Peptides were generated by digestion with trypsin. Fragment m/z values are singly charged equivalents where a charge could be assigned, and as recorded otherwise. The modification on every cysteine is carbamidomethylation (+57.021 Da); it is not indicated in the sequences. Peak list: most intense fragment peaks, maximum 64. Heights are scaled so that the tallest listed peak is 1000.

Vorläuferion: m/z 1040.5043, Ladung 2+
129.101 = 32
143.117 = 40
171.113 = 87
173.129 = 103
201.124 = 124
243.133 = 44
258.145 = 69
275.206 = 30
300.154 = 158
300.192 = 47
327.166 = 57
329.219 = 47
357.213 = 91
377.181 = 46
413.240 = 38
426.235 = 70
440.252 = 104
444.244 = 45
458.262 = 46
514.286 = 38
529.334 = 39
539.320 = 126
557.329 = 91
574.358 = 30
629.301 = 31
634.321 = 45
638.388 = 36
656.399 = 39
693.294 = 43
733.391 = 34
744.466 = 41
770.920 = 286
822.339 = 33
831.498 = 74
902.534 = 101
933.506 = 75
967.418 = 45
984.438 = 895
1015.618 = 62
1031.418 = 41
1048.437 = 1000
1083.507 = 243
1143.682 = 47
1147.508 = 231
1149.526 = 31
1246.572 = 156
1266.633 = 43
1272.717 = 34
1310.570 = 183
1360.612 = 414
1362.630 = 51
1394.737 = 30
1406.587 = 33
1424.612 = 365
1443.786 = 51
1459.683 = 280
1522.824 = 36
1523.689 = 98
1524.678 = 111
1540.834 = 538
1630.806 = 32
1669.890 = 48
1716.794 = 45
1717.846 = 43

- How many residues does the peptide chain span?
  A total of 18 residues.

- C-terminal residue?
  Arginine, R.

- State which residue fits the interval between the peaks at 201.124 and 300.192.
  Observed 99.068, residue mass 99.068, matched to valine (V).

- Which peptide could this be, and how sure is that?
  TVVSGLVNYVPEEEM[Oxidation]QNR (prob. 0.98)

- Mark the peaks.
  173.129 a2; 201.124 b2; 258.145 int(SGL); 300.192 b3; 357.213 int(VSGL); 377.181 int(VNY); 426.235 b5-H2O; 444.244 b5; 529.334 a6; 539.320 b6-H2O; 557.329 b6; 629.301 y5-CH4SO; 638.388 b7-H2O; 656.399 b7; 693.294 y5; 822.339 y6; 933.506 b9; 984.438 y8-CH4SO; 1031.418 y8-NH3; 1048.437 y8; 1083.507 y9-CH4SO; 1147.508 y9; 1246.572 y10-CH4SO; 1310.570 y10; 1360.612 y11-CH4SO; 1424.612 y11; 1459.683 y12-CH4SO; 1523.689 y12

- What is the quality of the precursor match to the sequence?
  The calculated m/z equals 1040.5044; accordingly, the error equals -0.1 ppm.

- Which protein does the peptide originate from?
  Tyrosine--tRNA ligase (LOC113503429, A0A7E5WK95, Trichoplusia ni), residues 396 to 413.

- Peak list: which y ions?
  y5, y6, y8, y9, y10, y11 and y12.

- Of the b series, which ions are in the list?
  b2, b3, b5, b6, b7 and b9.